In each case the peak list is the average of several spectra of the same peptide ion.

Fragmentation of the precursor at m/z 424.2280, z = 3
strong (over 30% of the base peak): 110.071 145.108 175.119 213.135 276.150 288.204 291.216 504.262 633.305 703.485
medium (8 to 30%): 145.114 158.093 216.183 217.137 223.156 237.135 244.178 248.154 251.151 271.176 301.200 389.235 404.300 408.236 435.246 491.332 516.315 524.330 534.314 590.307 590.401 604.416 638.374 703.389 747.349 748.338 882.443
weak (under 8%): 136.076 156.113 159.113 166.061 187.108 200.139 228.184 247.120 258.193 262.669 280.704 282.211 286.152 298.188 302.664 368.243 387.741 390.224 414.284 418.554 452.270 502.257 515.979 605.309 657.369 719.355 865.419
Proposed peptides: {"[iTRAQ4plex]-MIDENVHLR": "99%"}
Molecular formula: C51[13C]3H91N16[15N]O16S
Calculated monoisotopic mass: 1269.6621 Da
Share of listed intensity explained: 61%
Bond coverage: 8 of 8
Residues whose order the peaks leave open: none
Fragment matches: 110.07 [H immonium], 145.11 [cleaved tag], 158.09 [y1-NH3], 175.12 [y1], 213.14 [y3++], 223.16 [HL-CO internal], 237.14 [VH internal], 248.15 [a1], 251.15 [HL internal], 262.67 [y4++], 271.18 [y2-NH3], 276.15 [b1], 288.20 [y2], 389.24 [b2], 408.24 [y3-NH3], 418.55 [precursor-NH3+++], 504.26 [b3], 524.33 [y4], 605.31 [a4], 633.31 [b4], 638.37 [y5], 719.36 [a5], 747.35 [b5], 865.42 [y7-NH3], 882.44 [y7]

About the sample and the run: Organism: Plasmodium falciparum. Ion dissociation was performed by HCD.